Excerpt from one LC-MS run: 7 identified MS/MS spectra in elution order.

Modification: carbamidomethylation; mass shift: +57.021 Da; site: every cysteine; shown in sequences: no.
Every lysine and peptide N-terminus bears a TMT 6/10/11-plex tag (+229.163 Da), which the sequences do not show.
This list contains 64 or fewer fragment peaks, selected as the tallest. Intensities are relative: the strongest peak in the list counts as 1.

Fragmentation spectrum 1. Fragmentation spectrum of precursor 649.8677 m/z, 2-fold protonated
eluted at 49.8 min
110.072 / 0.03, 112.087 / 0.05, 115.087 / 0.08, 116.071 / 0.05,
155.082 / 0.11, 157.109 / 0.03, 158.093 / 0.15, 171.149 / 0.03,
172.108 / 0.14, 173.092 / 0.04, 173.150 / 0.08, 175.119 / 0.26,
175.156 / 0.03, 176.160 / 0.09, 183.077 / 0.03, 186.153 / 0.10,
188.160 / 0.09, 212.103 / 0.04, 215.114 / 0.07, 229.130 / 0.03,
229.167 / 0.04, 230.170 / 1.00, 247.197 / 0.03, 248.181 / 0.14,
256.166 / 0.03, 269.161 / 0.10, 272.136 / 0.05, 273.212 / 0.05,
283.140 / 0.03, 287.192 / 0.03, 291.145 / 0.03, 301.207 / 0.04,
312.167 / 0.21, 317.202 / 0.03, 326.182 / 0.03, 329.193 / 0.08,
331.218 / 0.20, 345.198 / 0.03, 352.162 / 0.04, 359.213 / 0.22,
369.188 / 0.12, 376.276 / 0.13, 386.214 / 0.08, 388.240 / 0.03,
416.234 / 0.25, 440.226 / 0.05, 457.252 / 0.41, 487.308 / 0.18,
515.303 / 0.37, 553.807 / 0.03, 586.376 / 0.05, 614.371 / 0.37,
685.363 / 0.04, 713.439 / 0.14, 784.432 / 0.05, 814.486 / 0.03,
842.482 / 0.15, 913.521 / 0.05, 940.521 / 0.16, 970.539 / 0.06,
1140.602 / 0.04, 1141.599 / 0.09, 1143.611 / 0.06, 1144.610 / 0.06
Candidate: EGVVVEAGPGR
Confidence: confident
PTMs: only the fixed ones; Calculated monoisotopic mass: 1297.7193 Da; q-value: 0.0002; Measured neutral mass: 1297.721 Da
Marked peaks: immonium R-NH3 = 112.09, int. GP = 155.08, y1-H2O+ = 157.11, y1-NH3+ = 158.09, y1+ = 175.12, int. GPG = 212.10, y2-NH3+ = 215.11, y5++ = 229.13, intact tag = 230.17, int. GVV = 256.17, int. AGPG = 283.14, y3-NH3+ = 312.17, y3+ = 329.19, a1+ = 331.22, b1+ = 359.21, y4-NH3+ = 369.19, y4+ = 386.21, a2+ = 388.24, b2+ = 416.23, y5-NH3+ = 440.23, y5+ = 457.25, a3+ = 487.31, b3+ = 515.30, a4+ = 586.38, b4+ = 614.37, y7+ = 685.36, b5+ = 713.44, y8+ = 784.43, a6+ = 814.49, b6+ = 842.48, b7+ = 913.52, y10+ = 940.52, b8+ = 970.54

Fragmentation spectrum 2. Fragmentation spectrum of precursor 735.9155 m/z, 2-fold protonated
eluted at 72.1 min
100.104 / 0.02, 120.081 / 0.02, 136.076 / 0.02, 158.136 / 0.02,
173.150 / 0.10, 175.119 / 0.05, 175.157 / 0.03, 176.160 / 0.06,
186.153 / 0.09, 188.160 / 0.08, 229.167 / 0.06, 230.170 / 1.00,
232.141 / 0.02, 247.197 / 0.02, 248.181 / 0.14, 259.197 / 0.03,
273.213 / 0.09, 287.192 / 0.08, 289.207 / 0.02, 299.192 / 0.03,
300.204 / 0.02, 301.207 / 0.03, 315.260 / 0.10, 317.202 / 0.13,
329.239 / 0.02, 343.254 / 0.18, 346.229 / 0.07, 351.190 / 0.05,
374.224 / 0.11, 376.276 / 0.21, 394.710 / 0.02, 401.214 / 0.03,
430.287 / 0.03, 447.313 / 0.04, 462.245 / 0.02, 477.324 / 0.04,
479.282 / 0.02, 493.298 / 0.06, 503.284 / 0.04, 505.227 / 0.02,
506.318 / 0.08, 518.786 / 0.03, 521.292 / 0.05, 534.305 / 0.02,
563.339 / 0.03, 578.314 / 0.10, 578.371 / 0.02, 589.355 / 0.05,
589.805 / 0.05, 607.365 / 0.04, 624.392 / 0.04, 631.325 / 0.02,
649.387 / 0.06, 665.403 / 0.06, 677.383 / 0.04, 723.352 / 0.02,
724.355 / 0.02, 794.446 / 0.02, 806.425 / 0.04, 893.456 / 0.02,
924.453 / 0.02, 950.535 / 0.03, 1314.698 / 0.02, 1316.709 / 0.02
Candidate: GSFGVESTTK
Confidence: confident
PTMs: only the fixed ones; Calculated monoisotopic mass: 1469.8132 Da; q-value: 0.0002; Measured neutral mass: 1469.816 Da
Marked peaks: immonium F = 120.08, intact tag = 230.17, a1+ = 259.20, b1+ = 287.19, a2+ = 346.23, b2+ = 374.22, y1+ = 376.28, y2+ = 477.32, a3+ = 493.30, b3-H2O+ = 503.28, b3+ = 521.29, b4+ = 578.31, y3+ = 578.37, a5+ = 649.39, y4+ = 665.40, b5+ = 677.38, y5+ = 794.45, b6+ = 806.43, b7+ = 893.46, y7+ = 950.54

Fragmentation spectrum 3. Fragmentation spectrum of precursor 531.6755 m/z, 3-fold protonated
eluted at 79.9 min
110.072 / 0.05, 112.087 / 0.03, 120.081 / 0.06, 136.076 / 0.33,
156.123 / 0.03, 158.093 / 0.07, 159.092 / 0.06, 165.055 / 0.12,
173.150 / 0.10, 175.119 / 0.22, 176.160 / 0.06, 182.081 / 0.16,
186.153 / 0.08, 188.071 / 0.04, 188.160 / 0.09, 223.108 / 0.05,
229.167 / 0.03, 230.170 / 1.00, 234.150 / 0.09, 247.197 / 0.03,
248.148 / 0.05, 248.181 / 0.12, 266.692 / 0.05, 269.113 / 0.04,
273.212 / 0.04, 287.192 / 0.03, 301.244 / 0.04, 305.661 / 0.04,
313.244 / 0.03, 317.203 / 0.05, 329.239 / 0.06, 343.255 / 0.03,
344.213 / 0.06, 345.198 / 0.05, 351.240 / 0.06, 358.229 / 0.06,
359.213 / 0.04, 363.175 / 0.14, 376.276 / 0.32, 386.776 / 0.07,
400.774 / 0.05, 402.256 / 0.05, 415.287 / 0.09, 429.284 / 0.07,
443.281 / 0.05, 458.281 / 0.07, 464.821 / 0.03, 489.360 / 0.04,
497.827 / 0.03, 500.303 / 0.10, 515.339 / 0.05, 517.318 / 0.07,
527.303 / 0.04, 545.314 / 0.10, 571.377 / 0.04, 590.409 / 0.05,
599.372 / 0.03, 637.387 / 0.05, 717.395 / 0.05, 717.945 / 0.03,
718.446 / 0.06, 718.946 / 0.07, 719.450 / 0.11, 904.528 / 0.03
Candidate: GGVGVGGFKK
Confidence: fairly confident
PTMs: only the fixed ones; Calculated monoisotopic mass: 1592.0018 Da; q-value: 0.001; Measured neutral mass: 1592.005 Da
Marked peaks: immonium F = 120.08, intact tag = 230.17, b1+ = 287.19, b2+ = 344.21, y1+ = 376.28, a3+ = 415.29, b3+ = 443.28, y5++ = 497.83, b4+ = 500.30, a5+ = 571.38, b5+ = 599.37

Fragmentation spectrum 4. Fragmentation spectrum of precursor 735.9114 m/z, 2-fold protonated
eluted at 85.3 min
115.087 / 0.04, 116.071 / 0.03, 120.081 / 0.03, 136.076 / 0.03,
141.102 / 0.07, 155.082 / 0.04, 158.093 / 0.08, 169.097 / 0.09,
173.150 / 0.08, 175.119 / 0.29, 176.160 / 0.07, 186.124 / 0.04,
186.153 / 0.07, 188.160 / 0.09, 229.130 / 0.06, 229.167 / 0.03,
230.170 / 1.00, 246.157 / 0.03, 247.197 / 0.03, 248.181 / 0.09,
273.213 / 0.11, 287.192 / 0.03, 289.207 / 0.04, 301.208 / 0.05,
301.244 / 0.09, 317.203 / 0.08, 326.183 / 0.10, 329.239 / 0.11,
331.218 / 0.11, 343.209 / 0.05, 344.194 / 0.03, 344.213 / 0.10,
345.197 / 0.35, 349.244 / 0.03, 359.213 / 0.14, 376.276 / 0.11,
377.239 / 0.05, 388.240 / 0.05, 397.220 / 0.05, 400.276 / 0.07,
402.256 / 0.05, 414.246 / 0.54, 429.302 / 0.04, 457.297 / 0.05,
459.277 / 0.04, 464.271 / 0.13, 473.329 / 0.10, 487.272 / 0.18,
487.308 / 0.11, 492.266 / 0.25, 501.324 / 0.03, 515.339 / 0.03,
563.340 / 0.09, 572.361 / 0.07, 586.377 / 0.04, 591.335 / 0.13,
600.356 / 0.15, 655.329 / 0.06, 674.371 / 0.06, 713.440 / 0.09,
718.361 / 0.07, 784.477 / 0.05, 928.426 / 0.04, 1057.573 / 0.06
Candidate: EQLLASADAPAR
Confidence: confident
PTMs: only the fixed ones; Calculated monoisotopic mass: 1469.8041 Da; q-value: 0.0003; Protein match: Vesicle transport through interaction with t-snares (VTI1-4, R1CZN5); Residues: 96-107; Measured neutral mass: 1469.808 Da
Marked peaks: y1-NH3+ = 158.09, y1+ = 175.12, y2-NH3+ = 229.13, intact tag = 230.17, y2+ = 246.16, y3-NH3+ = 326.18, a1+ = 331.22, y3+ = 343.21, b1+ = 359.21, y4-NH3+ = 397.22, y4+ = 414.25, a2+ = 459.28, b2+ = 487.27, a3+ = 572.36, b3+ = 600.36, b4+ = 713.44, b5+ = 784.48, b8+ = 1057.57

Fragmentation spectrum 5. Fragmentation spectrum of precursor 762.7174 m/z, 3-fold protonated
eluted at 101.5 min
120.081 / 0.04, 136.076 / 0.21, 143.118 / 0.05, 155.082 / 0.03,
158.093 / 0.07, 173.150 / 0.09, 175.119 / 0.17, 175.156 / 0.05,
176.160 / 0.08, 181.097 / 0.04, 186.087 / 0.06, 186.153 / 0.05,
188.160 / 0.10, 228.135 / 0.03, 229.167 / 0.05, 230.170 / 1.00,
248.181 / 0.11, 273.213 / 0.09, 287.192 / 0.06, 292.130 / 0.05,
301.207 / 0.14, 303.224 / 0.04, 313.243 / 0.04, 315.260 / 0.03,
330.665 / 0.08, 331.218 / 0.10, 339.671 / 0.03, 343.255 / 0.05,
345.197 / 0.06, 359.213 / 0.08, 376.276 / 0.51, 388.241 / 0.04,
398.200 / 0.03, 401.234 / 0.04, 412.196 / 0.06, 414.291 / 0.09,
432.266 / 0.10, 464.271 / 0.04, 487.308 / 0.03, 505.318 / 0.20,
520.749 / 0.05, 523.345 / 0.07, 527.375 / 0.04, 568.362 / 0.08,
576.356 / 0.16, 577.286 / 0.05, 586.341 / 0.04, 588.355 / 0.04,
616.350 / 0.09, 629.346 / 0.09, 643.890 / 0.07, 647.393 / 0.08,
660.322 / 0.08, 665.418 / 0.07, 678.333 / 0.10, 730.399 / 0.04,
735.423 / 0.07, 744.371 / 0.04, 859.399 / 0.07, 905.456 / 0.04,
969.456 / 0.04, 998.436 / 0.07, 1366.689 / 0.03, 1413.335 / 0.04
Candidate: EM(+15.99)ATYQAGLNAEDAAEK
Confidence: confident
PTMs: oxidation on M2; Calculated monoisotopic mass: 2285.1251 Da; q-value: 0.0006; Measured neutral mass: 2285.130 Da
Marked peaks: immonium Y = 136.08, intact tag = 230.17, a1+ = 331.22, b1+ = 359.21, y1+ = 376.28, y2-H2O+ = 487.31, y2+ = 505.32, y3+ = 576.36, b3+ = 577.29, y4+ = 647.39, b4-H2O+ = 660.32, b4+ = 678.33, b6-CH4SO+ = 905.46, b6+ = 969.46

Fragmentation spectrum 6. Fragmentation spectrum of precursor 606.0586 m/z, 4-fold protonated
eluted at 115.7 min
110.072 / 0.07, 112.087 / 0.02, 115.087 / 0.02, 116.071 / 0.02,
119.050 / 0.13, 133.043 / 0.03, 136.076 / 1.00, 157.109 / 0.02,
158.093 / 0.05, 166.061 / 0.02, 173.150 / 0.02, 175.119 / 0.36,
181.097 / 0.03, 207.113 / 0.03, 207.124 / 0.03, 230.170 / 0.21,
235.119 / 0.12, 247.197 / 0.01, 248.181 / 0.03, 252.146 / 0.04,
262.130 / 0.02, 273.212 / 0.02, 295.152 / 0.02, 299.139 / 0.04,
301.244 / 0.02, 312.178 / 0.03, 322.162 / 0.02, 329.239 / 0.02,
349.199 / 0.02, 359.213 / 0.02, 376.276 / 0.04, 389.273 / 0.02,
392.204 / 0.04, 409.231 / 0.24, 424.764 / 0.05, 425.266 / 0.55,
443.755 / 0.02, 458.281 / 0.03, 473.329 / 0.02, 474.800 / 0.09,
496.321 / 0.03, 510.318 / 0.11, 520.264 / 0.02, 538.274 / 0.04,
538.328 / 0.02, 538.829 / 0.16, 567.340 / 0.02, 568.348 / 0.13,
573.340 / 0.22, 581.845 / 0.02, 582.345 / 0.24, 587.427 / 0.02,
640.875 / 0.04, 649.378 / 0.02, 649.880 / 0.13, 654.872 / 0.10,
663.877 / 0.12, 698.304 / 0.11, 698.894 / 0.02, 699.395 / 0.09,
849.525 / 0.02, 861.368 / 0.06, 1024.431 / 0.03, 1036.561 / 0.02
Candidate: KFDVAGSYAYYCEPHR
Confidence: confident
PTMs: only the fixed ones; Calculated monoisotopic mass: 2420.1989 Da; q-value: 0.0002; Protein match: Blue (type 1) copper domain-containing protein (EMIHUDRAFT_417113, R1B8S7); Residues: 51-66; Measured neutral mass: 2420.205 Da
Marked peaks: immonium H = 110.07, immonium R-NH3 = 112.09, immonium C(cam) = 133.04, immonium Y = 136.08, y1-H2O+ = 157.11, y1-NH3+ = 158.09, y1+ = 175.12, int. PH-CO = 207.12, intact tag = 230.17, int. PH = 235.12, y2-NH3+ = 295.15, y2+ = 312.18, y3-NH3+ = 392.20, y3+ = 409.23, b3++ = 425.27, b4++ = 474.80, b5++ = 510.32, y4-H2O+ = 520.26, y4+ = 538.27, b6++ = 538.83, b7-H2O++ = 573.34, b7++ = 582.35, b1+ = 587.43, b8-H2O++ = 654.87, b8++ = 663.88, y5+ = 698.30, b9++ = 699.40, b3+ = 849.53, y6+ = 861.37, y7+ = 1024.43

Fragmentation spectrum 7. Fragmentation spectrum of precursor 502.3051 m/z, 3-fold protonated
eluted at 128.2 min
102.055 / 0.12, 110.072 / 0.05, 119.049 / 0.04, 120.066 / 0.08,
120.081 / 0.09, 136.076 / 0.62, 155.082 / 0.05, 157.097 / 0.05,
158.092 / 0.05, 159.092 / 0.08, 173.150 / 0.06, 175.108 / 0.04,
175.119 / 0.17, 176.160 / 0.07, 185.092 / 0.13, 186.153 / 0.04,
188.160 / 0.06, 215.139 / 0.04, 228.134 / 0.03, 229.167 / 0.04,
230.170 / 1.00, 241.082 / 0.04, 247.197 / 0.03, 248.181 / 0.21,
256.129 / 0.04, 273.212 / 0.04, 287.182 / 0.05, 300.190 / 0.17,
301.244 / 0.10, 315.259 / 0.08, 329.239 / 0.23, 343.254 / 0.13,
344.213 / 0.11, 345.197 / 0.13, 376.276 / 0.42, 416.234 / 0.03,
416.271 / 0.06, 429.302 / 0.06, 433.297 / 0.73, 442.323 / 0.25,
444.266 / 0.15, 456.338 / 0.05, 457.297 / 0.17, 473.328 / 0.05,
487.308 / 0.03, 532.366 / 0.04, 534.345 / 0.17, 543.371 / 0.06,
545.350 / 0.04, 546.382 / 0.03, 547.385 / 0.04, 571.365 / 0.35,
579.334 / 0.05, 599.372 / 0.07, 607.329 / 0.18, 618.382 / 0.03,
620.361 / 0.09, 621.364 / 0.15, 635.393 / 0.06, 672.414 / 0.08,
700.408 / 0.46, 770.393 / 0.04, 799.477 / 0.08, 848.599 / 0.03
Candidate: VLEEVATTGK
Confidence: confident
PTMs: only the fixed ones; Calculated monoisotopic mass: 1503.8914 Da; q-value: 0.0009; Measured neutral mass: 1503.893 Da
Marked peaks: immonium E = 102.06, intact tag = 230.17, a1+ = 301.24, b1+ = 329.24, y1+ = 376.28, y2-NH3+ = 416.27, y2+ = 433.30, b2+ = 442.32, y3+ = 534.35, a3+ = 543.37, b3+ = 571.37, y4+ = 635.39, a4+ = 672.41, b4+ = 700.41, b5+ = 799.48

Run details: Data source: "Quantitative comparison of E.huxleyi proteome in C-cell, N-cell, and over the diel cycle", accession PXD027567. Source organism: Emiliania huxleyi. Cells sonicated in SDS buffer, FASP/on-filter tryptic digest, TMT labelling, C18 desalting; nanoLC (EASY-nLC 1000, C18, 4 h gradient) on Q Exactive HF. Peptides were generated by digestion with trypsin. For these measurements the instrument was Q Exactive HF and fragmentation was done by HCD.